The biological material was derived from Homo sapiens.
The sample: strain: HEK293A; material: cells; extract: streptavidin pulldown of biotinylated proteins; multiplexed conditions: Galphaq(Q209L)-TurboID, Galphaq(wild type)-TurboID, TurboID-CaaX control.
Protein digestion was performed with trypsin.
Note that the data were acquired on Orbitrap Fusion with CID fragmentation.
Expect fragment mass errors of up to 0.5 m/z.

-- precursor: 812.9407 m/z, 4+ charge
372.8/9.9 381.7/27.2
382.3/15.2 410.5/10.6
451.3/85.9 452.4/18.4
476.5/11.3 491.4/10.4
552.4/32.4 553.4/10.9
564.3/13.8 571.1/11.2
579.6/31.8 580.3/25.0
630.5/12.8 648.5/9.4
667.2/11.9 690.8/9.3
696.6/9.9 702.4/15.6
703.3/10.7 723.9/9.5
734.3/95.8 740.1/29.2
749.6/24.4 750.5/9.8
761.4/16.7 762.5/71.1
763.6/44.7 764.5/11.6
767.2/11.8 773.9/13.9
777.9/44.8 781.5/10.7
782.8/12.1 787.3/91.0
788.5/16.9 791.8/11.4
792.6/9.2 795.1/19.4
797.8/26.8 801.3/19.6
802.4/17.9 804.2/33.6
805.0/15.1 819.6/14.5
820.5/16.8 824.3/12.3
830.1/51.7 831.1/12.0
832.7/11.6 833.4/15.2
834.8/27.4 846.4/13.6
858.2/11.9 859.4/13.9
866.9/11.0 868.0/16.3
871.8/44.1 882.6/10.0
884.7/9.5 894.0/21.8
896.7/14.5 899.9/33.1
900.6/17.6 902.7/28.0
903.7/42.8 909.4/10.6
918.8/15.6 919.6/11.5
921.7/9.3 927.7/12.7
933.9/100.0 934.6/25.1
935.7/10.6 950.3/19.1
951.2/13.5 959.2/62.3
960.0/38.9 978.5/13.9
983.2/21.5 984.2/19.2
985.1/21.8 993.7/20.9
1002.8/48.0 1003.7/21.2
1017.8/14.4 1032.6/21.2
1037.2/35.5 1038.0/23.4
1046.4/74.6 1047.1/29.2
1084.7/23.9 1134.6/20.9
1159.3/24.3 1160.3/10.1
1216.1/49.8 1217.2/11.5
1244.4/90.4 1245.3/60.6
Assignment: (tmtpro)-AAGALLTEGEAC(cam)HMSLSSPELGPLTK(tmtpro)
Probability: 99%
Also possible: none
Modified residues: a TMTpro tag on the N-terminus, carbamidomethylation on C12 and a TMTpro tag on K26; Formula: C128[13C]14H236N32[15N]4O45S2; Calculated mass: 3247.7078 Da; Precursor error: +8.0 ppm; Cleavages seen: 9 of 25; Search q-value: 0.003; Source protein: A-kinase anchor protein 13 (AKAP13, Q12802); Position in protein: 1265-1290; Taxon: Homo sapiens; Neutral mass: 3247.734 Da
Peak identities: 451.3 is y1 +K(tmtpro) | 552.4 is y2 +T | 762.5 is y4 +PL | 819.6 is y5 +G | 832.7 is y13++ | 959.2 is b16++ | 1002.8 is b17++ +S | 1046.4 is b18++ +S | 1159.3 is b20++ +PE | 1244.4 is b22++ +LG | 1037.2 is b18-H2O++ | 902.7 is b15++ or b7 | 452.4 is y1 isotope | 553.4 is y2 isotope | 763.6 is y4 isotope